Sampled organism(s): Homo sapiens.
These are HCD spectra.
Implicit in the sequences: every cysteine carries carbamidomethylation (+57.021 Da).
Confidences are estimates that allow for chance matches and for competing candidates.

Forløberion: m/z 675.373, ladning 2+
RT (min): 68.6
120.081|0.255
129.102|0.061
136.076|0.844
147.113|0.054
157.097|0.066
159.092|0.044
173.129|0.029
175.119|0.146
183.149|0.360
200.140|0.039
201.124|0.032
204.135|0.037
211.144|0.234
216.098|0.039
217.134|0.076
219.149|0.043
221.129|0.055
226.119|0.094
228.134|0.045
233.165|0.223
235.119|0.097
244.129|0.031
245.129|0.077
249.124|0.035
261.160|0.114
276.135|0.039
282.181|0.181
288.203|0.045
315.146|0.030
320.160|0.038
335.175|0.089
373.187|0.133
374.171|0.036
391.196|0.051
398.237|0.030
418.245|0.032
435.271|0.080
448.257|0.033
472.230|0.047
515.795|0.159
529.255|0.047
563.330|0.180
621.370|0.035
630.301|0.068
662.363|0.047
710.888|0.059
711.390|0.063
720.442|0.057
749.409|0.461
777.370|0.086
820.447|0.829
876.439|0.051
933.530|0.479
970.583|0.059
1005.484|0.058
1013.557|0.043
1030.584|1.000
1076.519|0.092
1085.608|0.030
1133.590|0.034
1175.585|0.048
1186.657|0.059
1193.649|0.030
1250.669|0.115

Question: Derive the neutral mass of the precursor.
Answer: The value is 1348.731 Da, the product of (m/z − 1.00728) and 2.

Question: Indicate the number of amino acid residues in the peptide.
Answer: 11 amino acid residues.

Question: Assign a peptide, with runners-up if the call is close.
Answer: VGYPLAWQFLR, high, 99%

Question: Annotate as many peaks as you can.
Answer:
175.119 → y1
288.203 → y2
435.271 → y3
563.330 → y4
749.409 → y5
820.447 → y6
933.530 → y7
1030.584 → y8
515.795 → y8++
1193.649 → y9
1250.669 → y10
157.097 → b2
320.160 → b3
418.245 → y3-NH3
1013.557 → y8-NH3
129.102 → a2
183.149 → int PL-CO
211.144 → int PL
233.165 → int FL-CO
261.160 → int FL
276.135 → int QF
282.181 → int PLA
315.146 → int WQ
120.081 → imm(F)
136.076 → imm(Y)
159.092 → imm(W)

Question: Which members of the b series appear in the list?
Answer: b2 and b3.

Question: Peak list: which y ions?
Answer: y1, y2, y3, y4, y5, y6, y7, y8, y9 and y10.